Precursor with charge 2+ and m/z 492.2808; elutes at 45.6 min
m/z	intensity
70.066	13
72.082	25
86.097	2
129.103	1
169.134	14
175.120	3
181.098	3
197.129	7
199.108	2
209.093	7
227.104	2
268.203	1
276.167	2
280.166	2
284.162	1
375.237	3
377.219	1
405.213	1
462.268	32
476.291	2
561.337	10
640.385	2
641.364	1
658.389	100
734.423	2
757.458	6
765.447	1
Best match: EPVPVSVTR (99%)
Modifications: none; Chemical formula: C43H74N12O14; Theoretical neutral mass: 982.5447 Da; Precursor error: +2.3 ppm; Share of listed intensity explained: 94%; Backbone bonds with an ion: 7 of 8; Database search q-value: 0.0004; From protein: Archaemetzincin-2 (AMZ2, Q86W34); Protein positions: 128-136; Species: Homo sapiens; Order taken from the database: E1-P2
Assignments:
70.066	13	Imm-P
72.082	25	Imm-V
86.097	2	unassigned
129.103	1	unassigned
169.134	14	int PV-CO
175.120	3	y1+
181.098	3	unassigned
197.129	7	int PV
199.108	2	a2+
209.093	7	b2-H2O+
227.104	2	b2+
268.203	1	unassigned
276.167	2	y2+
280.166	2	unassigned
284.162	1	int PVS
375.237	3	y3+
377.219	1	unassigned
405.213	1	b4-H2O+
462.268	32	y4+
476.291	2	unassigned
561.337	10	y5+
640.385	2	y6-H2O+
641.364	1	y6-NH3+
658.389	100	y6+
734.423	2	unassigned
757.458	6	y7+
765.447	1	unassigned

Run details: Material from Homo sapiens was analysed. Recorded for this sample: extract: MHC class I immunoprecipitated peptides. No protease digestion was performed before the peptides were measured. Run on orbitrap.